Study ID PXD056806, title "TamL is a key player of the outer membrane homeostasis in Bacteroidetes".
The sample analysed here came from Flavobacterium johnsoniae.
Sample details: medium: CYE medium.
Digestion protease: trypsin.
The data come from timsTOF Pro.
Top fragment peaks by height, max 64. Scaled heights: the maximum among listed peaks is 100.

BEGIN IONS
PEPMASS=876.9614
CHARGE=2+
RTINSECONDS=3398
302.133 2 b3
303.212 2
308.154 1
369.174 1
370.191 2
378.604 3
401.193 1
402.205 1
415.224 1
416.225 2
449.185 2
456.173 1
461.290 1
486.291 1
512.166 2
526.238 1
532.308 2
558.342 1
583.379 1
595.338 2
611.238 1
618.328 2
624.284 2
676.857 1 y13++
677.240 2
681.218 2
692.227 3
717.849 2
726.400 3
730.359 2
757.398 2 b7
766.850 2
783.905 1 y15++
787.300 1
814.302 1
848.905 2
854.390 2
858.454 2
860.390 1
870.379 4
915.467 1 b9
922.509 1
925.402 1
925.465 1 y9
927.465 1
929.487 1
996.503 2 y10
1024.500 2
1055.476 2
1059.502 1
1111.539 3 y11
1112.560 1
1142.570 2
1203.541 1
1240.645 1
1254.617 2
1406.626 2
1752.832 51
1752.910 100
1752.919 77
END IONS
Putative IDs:
1. SVDVLKDASATAIYGSR	90%
Mods: none
Monoisotopic mass: 1751.9054 Da
Precursor error: +1.6 ppm
Bonds covered: 7 of 16
Residues whose order the peaks leave open: S1-V2, L5-K6, A10-R17